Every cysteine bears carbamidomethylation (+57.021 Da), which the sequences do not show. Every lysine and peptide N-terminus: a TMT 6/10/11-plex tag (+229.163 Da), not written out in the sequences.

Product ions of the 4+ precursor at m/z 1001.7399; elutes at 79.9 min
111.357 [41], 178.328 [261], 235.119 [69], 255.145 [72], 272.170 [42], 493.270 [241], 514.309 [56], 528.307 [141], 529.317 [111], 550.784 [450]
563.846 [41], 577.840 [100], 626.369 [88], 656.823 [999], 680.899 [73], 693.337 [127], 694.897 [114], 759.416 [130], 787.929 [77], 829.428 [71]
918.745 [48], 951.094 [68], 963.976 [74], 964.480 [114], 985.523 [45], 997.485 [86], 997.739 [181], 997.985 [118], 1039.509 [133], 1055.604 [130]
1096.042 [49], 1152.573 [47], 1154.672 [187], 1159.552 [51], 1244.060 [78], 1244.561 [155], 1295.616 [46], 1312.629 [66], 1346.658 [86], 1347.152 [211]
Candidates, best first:
  ALDRLQEVPHEGPMCDLLWSDPDDRGGWGISPR [probable]
Chemical formula: C171[13C]4H268N49[15N]O54S2
Monoisotopic mass: 4002.9308 Da
Intensity explained: 87%
Backbone bonds with an ion: 14 of 32
Measured neutral mass: 4002.930 Da
Identified fragments:
| m/z | ion |
|---|---|
| 272.170 | y2 |
| 829.428 | y8 |
| 985.523 | y9 |
| 493.270 | y9^2 |
| 550.784 | y10^2 |
| 1312.629 | y12 |
| 656.823 | y12^2 |
| 963.976 | y17^2 |
| 1244.060 | y22^2 |
| 529.317 | b3 |
| 1055.604 | b7 |
| 528.307 | b7^2 |
| 1154.672 | b8 |
| 577.840 | b8^2 |
| 626.369 | b9^2 |
| 694.897 | b10^2 |
| 759.416 | b11^2 |
| 787.929 | b12^2 |
| 1039.509 | b16^2 |
| 693.337 | b16^3 |
| 1096.042 | b17^2 |
| 1346.658 | b21^2 |
| 255.145 | y2-NH3 |
| 1295.616 | y12-NH3 |
| 997.485 | parent-NH3^4 |
| 235.119 | int PH |
| 964.480 | y17^2 13C |
| 997.739 | parent-NH3^4 13C |
| 997.985 | parent-NH3^4 13C2 |
| 1244.561 | y22^2 13C |
| 1347.152 | b21^2 13C |

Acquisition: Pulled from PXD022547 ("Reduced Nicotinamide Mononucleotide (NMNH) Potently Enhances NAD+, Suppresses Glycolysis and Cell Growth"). Organism of origin: Homo sapiens. Sample conditions: material: cultured cells. The digestion used trypsin. The measurements used Orbitrap Fusion Lumos as the mass spectrometer and HCD for fragmentation.